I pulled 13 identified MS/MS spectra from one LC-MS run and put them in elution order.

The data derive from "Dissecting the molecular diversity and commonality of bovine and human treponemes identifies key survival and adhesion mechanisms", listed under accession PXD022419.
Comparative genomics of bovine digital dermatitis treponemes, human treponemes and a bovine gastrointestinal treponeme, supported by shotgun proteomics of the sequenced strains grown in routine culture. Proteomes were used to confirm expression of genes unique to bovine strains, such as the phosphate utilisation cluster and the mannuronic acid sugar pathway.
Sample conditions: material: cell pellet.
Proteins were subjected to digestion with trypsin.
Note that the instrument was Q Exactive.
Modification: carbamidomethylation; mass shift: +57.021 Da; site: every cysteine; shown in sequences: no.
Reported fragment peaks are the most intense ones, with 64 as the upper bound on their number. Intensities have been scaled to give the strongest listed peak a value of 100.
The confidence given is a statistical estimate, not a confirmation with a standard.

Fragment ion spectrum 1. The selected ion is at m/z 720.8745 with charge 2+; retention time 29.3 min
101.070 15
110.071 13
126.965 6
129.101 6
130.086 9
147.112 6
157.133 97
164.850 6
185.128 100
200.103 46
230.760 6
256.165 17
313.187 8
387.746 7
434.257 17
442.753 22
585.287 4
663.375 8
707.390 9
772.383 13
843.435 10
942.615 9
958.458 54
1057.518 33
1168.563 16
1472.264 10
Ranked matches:
1) ALAQVDASNHSSLK | very high, 99%
Modified residues: none | Share of listed intensity explained: 84% | Bonds covered: 8 of 13 | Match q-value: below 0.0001 | Source protein: Small ribosomal subunit protein uS9 (rpsI, A0AA87NMR1) | Measured neutral mass: 1439.734 Da | Order not fixed by the main ion series: A1-L2, S8-H10, S11-L13
Assigned peaks: 101.070 imm Q; 110.071 imm H; 129.101 y1-H2O; 130.086 y1-NH3; 147.112 y1; 157.133 a2; 185.128 b2; 200.103 internal AQ; 256.165 b3; 313.187 internal LAQ; 434.257 y4; 772.383 y7; 843.435 y8; 958.458 y9; 1057.518 y10; 1168.563 y11-NH3

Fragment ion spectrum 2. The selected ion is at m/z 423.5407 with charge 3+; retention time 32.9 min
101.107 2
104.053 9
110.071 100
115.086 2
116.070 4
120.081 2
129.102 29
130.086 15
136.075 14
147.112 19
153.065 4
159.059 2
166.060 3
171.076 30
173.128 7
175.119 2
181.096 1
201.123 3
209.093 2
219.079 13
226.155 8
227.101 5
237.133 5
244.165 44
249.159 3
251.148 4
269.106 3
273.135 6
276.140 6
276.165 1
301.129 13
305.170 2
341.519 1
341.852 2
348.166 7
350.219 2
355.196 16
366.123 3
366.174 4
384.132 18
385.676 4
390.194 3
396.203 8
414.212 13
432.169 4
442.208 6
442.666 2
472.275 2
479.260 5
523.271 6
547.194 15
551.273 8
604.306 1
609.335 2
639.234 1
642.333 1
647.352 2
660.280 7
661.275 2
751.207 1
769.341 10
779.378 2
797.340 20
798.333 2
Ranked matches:
1) DMHYIHVEPK | very high, 99%
Modified residues: none | Share of listed intensity explained: 79% | Bonds covered: 7 of 9 | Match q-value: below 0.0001 | Source protein: Proline--tRNA ligase (proS, A0AA87NRP9) | Measured neutral mass: 1267.600 Da | Order not fixed by the main ion series: D1-M2, V7-E8
Assigned peaks: 101.107 imm K; 104.053 imm M; 110.071 imm H; 129.102 y1-H2O; 130.086 y1-NH3; 136.075 imm Y; 147.112 y1; 209.093 internal EP-H2O; 219.079 a2; 226.155 y2-H2O; 227.101 internal EP; 237.133 internal HV; 244.165 y2; 251.148 internal IH; 269.106 internal MH; 273.135 internal HY-CO; 301.129 internal HY; 305.170 y5 2+; 341.519 y8 3+; 348.166 internal HVE-H2O; 350.219 internal IHV; 355.196 y3-H2O; 366.123 b3-H2O; 366.174 internal HVE; 384.132 b3; 414.212 internal HYI; 432.169 internal MHY; 472.275 y4; 479.260 internal IHVE; 547.194 b4; 551.273 internal HYIH; 609.335 y5; 660.280 b5; 769.341 a6; 797.340 b6

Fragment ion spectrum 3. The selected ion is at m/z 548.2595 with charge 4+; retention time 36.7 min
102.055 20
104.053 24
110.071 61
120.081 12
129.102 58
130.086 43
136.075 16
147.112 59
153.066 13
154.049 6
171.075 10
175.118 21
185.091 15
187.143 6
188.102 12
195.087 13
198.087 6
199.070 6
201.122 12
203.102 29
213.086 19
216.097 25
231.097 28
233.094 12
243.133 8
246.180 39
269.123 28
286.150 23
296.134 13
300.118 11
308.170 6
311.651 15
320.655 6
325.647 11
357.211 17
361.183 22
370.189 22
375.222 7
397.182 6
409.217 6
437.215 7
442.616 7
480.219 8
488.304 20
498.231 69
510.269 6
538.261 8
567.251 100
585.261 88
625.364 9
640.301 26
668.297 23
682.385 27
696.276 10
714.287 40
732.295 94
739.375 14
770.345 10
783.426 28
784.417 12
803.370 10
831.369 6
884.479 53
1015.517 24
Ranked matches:
1) ERPDSM[+15.9949]VNTEMTTGHIEVK | very high, 99%
Modified residues: oxidation on M6 | Share of listed intensity explained: 81% | Bonds covered: 14 of 18 | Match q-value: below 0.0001 | Source protein: Aspartate--tRNA(Asp/Asn) ligase (aspS, A0AA87TEY6) | Measured neutral mass: 2189.009 Da | Order not fixed by the main ion series: E1-R2, P3-D4, N8-E10
Assigned peaks: 102.055 a1; 104.053 imm M; 110.071 imm H; 129.102 y1-H2O; 130.086 y1-NH3; 147.112 y1; 185.091 internal PD-CO; 188.102 internal NT-CO; 195.087 internal GH; 198.087 internal NT-H2O; 203.102 internal TT; 213.086 internal PD; 216.097 internal NT; 231.097 internal TE; 233.094 internal MT; 243.133 internal IE; 246.180 y2; 269.123 b2-NH3; 286.150 b2; 296.134 internal TGH; 300.118 internal PDS; 308.170 internal GHI; 357.211 y3-H2O; 375.222 y3; 397.182 internal TTGH; 409.217 internal TGHI; 437.215 internal GHIE; 480.219 b4-H2O; 488.304 y4; 498.231 b4; 567.251 b5-H2O; 585.261 b5; 625.364 y5; 668.297 b6-CH4SO; 682.385 y6; 714.287 b6-H2O; 732.295 b6; 783.426 y7; 803.370 y14 2+; 831.369 b7; 884.479 y8; 1015.517 y9

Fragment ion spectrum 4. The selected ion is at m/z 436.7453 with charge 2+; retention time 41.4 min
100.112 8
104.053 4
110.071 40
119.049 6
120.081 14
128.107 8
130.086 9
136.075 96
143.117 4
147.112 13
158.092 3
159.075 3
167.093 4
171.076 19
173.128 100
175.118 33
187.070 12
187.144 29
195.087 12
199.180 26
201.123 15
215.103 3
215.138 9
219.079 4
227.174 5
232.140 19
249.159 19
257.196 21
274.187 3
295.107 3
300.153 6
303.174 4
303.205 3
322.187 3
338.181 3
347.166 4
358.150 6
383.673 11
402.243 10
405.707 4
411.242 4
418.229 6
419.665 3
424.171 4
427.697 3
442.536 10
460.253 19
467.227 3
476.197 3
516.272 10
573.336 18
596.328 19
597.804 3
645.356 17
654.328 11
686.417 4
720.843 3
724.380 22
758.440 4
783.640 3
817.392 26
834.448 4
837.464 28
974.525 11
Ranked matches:
1) GELIIDGR | high, 90%
Modified residues: none | Share of listed intensity explained: 15% | Bonds covered: 6 of 7 | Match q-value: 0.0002 | Source protein: BrnT family toxin (HMPREF9195_02022, A0AA87NQ17) | Measured neutral mass: 871.476 Da | Order not fixed by the main ion series: G1-E2
Assigned peaks: 158.092 y1-NH3; 159.075 a2; 175.118 y1; 187.070 b2; 232.140 y2; 300.153 b3; 347.166 y3; 460.253 y4; 573.336 y5; 686.417 y6

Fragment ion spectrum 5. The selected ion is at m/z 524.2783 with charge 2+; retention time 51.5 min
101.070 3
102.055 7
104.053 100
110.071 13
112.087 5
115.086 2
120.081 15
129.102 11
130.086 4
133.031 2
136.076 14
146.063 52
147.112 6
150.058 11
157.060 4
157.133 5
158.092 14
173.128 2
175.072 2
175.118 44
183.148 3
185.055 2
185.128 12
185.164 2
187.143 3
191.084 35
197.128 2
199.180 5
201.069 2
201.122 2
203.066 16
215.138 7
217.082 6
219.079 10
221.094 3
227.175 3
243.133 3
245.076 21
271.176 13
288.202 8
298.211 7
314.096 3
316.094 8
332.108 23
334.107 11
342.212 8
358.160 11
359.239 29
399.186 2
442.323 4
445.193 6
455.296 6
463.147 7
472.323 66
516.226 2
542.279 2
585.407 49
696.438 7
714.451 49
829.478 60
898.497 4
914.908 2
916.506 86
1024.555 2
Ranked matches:
1) MSDEIIALR | very high, 99%
Modified residues: none | Share of listed intensity explained: 82% | Bonds covered: 8 of 8 | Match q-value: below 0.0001 | Source protein: Outer membrane protein (HMPREF9195_01346, A0AA87NLU8) | Measured neutral mass: 1046.542 Da | Order not fixed by the main ion series: none
Assigned peaks: 102.055 imm E; 104.053 imm M; 112.087 imm R-NH3; 157.133 internal IA-CO; 158.092 y1-NH3; 175.072 internal SD-CO; 175.118 y1; 185.055 internal SD-H2O; 185.128 internal IA; 191.084 a2; 199.180 internal II-CO; 201.069 b2-H2O; 203.066 internal SD; 215.138 internal EI-CO; 217.082 internal DE-CO; 219.079 b2; 227.175 internal II; 243.133 internal EI; 245.076 internal DE; 271.176 y2-NH3; 288.202 y2; 298.211 internal IIA; 314.096 internal SDE-H2O; 316.094 b3-H2O; 332.108 internal SDE; 334.107 b3; 342.212 y3-NH3; 358.160 internal DEI; 359.239 y3; 445.193 internal SDEI; 455.296 y4-NH3; 463.147 b4; 472.323 y4; 585.407 y5; 696.438 y6-H2O; 714.451 y6; 829.478 y7; 898.497 y8-H2O; 916.506 y8

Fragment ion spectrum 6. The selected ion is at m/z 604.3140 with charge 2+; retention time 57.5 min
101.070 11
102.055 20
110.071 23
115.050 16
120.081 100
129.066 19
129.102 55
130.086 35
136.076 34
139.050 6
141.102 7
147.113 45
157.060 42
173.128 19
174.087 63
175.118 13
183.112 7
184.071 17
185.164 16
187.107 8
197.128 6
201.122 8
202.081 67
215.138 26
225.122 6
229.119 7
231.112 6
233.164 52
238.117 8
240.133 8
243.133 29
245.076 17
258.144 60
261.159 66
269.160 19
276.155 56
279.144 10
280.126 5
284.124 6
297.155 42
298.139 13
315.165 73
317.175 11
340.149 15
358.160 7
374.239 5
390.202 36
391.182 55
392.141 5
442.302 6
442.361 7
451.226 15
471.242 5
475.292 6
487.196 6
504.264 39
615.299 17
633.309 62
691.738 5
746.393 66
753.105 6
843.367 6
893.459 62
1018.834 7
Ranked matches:
1) NSLFIEIDEK | very high, 99%
Modified residues: none | Share of listed intensity explained: 78% | Bonds covered: 8 of 9 | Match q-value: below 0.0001 | Source protein: Small-conductance mechanosensitive channel (HMPREF9195_01208, A0AA87NUJ8) | Measured neutral mass: 1206.613 Da | Order not fixed by the main ion series: N1-S2
Assigned peaks: 102.055 imm E; 120.081 imm F; 129.102 y1-H2O; 130.086 y1-NH3; 147.113 y1; 173.128 internal SL-CO; 174.087 a2; 183.112 internal SL-H2O; 184.071 b2-H2O; 201.122 internal SL; 202.081 b2; 215.138 internal IE-CO; 225.122 internal IE-H2O; 229.119 internal ID; 233.164 internal LF-CO; 243.133 internal IE; 245.076 internal DE; 258.144 y2-H2O; 261.159 internal LF; 276.155 y2; 297.155 b3-H2O; 298.139 b3-NH3; 315.165 b3; 340.149 internal EID-H2O; 358.160 internal EID; 390.202 internal FIE; 391.182 y3; 471.242 internal IEID; 504.264 y4; 615.299 y5-H2O; 633.309 y5; 746.393 y6; 893.459 y7

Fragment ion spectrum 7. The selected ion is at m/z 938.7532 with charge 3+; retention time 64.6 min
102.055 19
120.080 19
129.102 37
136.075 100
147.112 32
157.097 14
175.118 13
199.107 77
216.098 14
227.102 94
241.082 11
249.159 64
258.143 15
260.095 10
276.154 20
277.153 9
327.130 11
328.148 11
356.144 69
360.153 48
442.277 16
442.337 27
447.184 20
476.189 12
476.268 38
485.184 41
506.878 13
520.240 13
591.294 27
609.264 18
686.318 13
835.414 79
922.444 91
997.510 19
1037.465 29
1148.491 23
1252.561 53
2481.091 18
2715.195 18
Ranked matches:
1) YLENLDSAATPEEESQDSPFDSLEK | high, 90%
Modified residues: none | Share of listed intensity explained: 83% | Bonds covered: 10 of 24 | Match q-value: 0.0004 | Source protein: HTH OST-type domain-containing protein (HMPREF9195_00190, A0AA87NU28) | Measured neutral mass: 2813.238 Da | Order not fixed by the main ion series: Y1-L2, E3-N4, L5-E14, S15-Q16, P19-F20, S22-L23
Assigned peaks: 102.055 imm E; 120.080 imm F; 129.102 y1-H2O; 136.075 imm Y; 147.112 y1; 199.107 internal TP; 216.098 internal SQ; 227.102 internal PE; 249.159 a2; 258.143 y2-H2O; 276.154 y2; 277.153 b2; 328.148 internal TPE; 356.144 internal PEE; 360.153 internal PFD; 447.184 internal DSPF; 476.268 y4; 485.184 internal PEEE; 520.240 b4; 591.294 y5; 835.414 y7; 922.444 y8; 1037.465 y9; 1148.491 y10-NH3; 1252.561 y11

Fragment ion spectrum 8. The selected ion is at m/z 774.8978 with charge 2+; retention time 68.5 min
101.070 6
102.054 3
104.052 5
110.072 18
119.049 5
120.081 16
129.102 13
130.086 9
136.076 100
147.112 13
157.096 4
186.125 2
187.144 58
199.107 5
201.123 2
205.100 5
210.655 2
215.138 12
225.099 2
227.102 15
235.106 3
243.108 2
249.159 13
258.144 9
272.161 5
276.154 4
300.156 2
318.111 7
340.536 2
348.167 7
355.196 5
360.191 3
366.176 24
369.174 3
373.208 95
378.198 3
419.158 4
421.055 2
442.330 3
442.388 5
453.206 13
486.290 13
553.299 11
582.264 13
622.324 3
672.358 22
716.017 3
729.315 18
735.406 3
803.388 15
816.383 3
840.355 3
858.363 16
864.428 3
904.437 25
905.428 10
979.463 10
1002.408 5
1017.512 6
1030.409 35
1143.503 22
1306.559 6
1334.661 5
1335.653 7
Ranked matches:
1) TIGANLDELFEQAK | high, 90%
Modified residues: none | Share of listed intensity explained: 23% | Bonds covered: 6 of 13 | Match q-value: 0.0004 | Source protein: DUF4928 domain-containing protein (HMPREF9195_02163, A0AA87NN99) | Measured neutral mass: 1547.781 Da | Order not fixed by the main ion series: T1-I2, A4-L6, D7-E8, F10-A13
Assigned peaks: 101.070 imm Q; 102.054 imm E; 120.081 imm F; 129.102 y1-H2O; 130.086 y1-NH3; 147.112 y1; 187.144 a2; 201.123 y2-NH3; 215.138 b2; 272.161 b3; 553.299 b6-NH3; 622.324 y5; 735.406 y6; 979.463 y8; 1334.661 y12; 1335.653 y12 M+1
Likely interfering peptide: DIHSFEENGIYLTMGELPEK (3+), giving 276.154 y2; 366.176 b3; 373.208 y3; 486.290 y4; 672.358 y6; 858.363 b7

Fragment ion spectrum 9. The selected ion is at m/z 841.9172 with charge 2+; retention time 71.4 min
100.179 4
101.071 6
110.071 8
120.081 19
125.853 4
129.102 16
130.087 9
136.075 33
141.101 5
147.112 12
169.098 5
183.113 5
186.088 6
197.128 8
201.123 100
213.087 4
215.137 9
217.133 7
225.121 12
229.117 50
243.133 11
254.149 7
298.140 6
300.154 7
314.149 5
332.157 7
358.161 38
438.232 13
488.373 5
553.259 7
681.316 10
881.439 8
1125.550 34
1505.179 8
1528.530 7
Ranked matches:
1) DIELSPFSIGADAGYK | very high, 99%
Modified residues: none | Share of listed intensity explained: 80% | Bonds covered: 8 of 15 | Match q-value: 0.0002 | Source protein: Outer membrane efflux protein (HMPREF9195_01034, A0AA87TF86) | Measured neutral mass: 1681.820 Da | Order not fixed by the main ion series: D1-I2, L4-S5, P6-F7, S8-I9, G10-A11, A13-Y15
Assigned peaks: 120.081 imm F; 129.102 y1-H2O; 130.087 y1-NH3; 136.075 imm Y; 147.112 y1; 201.123 a2; 215.137 internal IE-CO; 225.121 internal IE-H2O; 229.117 b2; 243.133 internal IE; 314.149 internal SPF-H2O; 332.157 internal SPF; 358.161 b3; 438.232 y4; 553.259 y5; 681.316 y7; 881.439 y9; 1125.550 y11

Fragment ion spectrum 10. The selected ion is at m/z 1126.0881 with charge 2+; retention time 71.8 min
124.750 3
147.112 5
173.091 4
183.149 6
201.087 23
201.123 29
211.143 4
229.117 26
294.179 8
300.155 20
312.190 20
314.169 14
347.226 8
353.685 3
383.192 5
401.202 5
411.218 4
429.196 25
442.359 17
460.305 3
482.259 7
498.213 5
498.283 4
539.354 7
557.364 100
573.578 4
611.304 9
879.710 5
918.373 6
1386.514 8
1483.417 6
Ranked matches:
1) DIAELSIAEGSGSYTSIPLTVK | high, 90%
Modified residues: none | Share of listed intensity explained: 80% | Bonds covered: 7 of 21 | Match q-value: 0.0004 | Source protein: Polymorphic outer membrane protein (HMPREF9195_00209, A0AA87NVD5) | Measured neutral mass: 2250.162 Da | Order not fixed by the main ion series: D1-I2, L5-I17, T20-V21
Assigned peaks: 147.112 y1; 173.091 internal AE-CO; 183.149 internal IP-CO; 201.087 internal AE; 201.123 a2; 211.143 internal IP; 229.117 b2; 294.179 internal PLT-H2O; 300.155 b3; 312.190 internal PLT; 314.169 internal IAE; 347.226 y3; 401.202 a4; 429.196 b4; 460.305 y4; 539.354 y5-H2O; 557.364 y5; 611.304 b6-H2O

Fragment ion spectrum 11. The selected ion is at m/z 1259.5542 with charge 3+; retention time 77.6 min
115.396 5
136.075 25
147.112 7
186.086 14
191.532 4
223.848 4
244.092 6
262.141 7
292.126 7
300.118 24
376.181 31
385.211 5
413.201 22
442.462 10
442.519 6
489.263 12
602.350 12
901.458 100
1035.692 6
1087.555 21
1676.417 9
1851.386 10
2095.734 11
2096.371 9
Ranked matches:
1) GQYQYEDGENYLFMDTESYDQISVPSDIINDK | high, 90%
Modified residues: none | Share of listed intensity explained: 78% | Bonds covered: 8 of 31 | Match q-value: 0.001 | Source protein: Elongation factor P (efp, A0AA87NMJ5) | Measured neutral mass: 3775.641 Da | Order not fixed by the main ion series: G1-Q2, Y3-I22, S23-V24, P25-D27
Assigned peaks: 136.075 imm Y; 147.112 y1; 186.086 b2; 244.092 internal EN; 262.141 y2; 292.126 internal QY; 300.118 internal PSD; 376.181 y3; 413.201 internal PSDI; 489.263 y4; 602.350 y5; 901.458 y8; 1087.555 y10

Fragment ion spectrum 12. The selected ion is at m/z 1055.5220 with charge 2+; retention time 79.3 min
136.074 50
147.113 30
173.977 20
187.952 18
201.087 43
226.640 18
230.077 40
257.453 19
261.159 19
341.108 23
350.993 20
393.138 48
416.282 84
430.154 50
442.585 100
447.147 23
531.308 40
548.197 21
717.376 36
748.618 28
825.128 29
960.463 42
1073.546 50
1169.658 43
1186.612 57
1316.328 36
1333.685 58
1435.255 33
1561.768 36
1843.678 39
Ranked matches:
1) AENDYALFLLNEADDGLVK | very high, 99%
Modified residues: none | Share of listed intensity explained: 56% | Bonds covered: 10 of 18 | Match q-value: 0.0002 | Source protein: Cytochrome c-type biogenesis protein H TPR domain-containing protein (HMPREF9195_01788, A0AA87NQN6) | Measured neutral mass: 2109.029 Da | Order not fixed by the main ion series: A1-E2, N3-D4, Y5-L7, N11-E12, A13-D14, G16-V18
Assigned peaks: 136.074 imm Y; 147.113 y1; 201.087 b2; 230.077 internal ND; 261.159 internal LF; 393.138 internal NDY; 416.282 y4; 430.154 b4; 531.308 y5; 717.376 y7; 960.463 y9; 1073.546 y10; 1186.612 y11; 1333.685 y12

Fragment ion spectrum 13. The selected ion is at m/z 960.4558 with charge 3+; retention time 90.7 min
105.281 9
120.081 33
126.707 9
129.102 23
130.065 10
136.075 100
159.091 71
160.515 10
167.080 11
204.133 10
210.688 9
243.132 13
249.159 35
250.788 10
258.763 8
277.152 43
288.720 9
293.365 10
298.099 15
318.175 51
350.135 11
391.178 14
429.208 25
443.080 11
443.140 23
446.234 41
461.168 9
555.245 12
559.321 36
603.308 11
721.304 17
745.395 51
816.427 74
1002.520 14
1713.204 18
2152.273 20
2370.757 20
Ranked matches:
1) LEEGEYIYIYDPSTGFWAWLQGGGK | high, 90%
Modified residues: none | Share of listed intensity explained: 75% | Bonds covered: 9 of 24 | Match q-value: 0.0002 | Source protein: Major surface protein (HMPREF9195_00983, A0AA87NTL4) | Measured neutral mass: 2878.346 Da | Order not fixed by the main ion series: L1-E2, E3-Y6, I7-F16, G24-K25
Assigned peaks: 120.081 imm F; 129.102 y1-H2O; 136.075 imm Y; 159.091 imm W; 204.133 y2; 243.132 b2; 249.159 internal YI-CO; 277.152 internal YI; 318.175 y4; 350.135 internal GEY; 391.178 internal GFW; 429.208 y5-NH3; 446.234 y5; 555.245 internal YIYD; 559.321 y6; 721.304 b6; 745.395 y7; 816.427 y8; 1002.520 y9